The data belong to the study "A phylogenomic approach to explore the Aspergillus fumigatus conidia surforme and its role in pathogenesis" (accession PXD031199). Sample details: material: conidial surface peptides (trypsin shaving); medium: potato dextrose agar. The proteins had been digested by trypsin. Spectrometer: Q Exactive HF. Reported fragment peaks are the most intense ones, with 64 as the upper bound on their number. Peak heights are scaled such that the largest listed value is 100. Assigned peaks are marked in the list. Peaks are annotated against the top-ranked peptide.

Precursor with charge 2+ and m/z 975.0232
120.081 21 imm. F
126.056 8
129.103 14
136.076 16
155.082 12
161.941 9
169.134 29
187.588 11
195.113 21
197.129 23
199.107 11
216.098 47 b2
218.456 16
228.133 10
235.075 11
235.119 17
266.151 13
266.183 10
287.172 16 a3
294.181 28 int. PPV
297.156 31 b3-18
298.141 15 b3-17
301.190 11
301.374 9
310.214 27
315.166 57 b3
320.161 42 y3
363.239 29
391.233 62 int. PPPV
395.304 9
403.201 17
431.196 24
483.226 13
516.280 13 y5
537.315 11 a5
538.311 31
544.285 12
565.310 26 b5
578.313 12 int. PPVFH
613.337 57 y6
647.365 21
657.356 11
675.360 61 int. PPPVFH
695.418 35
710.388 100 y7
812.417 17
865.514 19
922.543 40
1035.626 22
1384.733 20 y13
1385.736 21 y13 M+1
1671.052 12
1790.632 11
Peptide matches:
- NTVIHPPPVFHPPPVPGF (prob. 90%)
Elemental formula: C96H137N23O21
Calculated mass: 1948.0359 Da
Precursor error: -2.1 ppm
Matched intensity: 52%
Backbone bonds with an ion: 7 of 17
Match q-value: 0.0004
Precursor neutral mass: 1948.032 Da
Specificity: one end was not made by the enzyme
Residues the ladder does not order: N1-T2, I4-H5, P6-H11, P14-V15, P16-F18